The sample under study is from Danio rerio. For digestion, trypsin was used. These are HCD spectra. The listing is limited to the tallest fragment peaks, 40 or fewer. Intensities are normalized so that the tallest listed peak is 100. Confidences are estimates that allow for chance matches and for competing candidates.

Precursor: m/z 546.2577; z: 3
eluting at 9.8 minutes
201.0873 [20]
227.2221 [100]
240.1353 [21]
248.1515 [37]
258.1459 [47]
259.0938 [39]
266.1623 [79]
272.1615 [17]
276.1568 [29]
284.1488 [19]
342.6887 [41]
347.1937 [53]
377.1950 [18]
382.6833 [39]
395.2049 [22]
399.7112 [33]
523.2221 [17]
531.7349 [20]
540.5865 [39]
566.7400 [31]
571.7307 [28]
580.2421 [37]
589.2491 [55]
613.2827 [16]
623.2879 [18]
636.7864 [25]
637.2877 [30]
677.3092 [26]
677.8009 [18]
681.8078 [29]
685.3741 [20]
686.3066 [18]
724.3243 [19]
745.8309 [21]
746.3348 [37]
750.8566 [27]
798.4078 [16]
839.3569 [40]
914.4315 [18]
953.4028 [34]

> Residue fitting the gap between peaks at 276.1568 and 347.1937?
It works out to 71.0369, which fits alanine (A) (residue mass 71.0371).

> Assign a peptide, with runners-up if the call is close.
HKEEAEDNHSLAEK (0.99)

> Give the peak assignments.
201.0873 = internal EA; 248.1515 = b2-H2O; 258.1459 = y2-H2O; 259.0938 = internal EE; 266.1623 = b2; 272.1615 = internal SLA; 276.1568 = y2; 342.6887 = y6^2; 347.1937 = y3; 377.1950 = b3-H2O; 395.2049 = b3; 399.7112 = y7^2; 540.5865 = parent-NH3^3; 580.2421 = b10-H2O^2; 589.2491 = b10^2; 636.7864 = b11-H2O^2; 637.2877 = b11-H2O^2 iso1; 686.3066 = y12^2; 724.3243 = b6; 745.8309 = b13^2; 746.3348 = b13^2 iso1; 798.4078 = y7; 839.3569 = b7; 953.4028 = b8

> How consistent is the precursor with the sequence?
Against the calculated m/z of 546.2569, the error is +1.5 ppm.

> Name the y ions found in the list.
y2, y3, y6, y7 and y12.

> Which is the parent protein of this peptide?
S-adenosyl-L-methionine-dependent tRNA 4-demethylwyosine synthase TYW1 (tyw1, Q08C92), residues 266 to 279.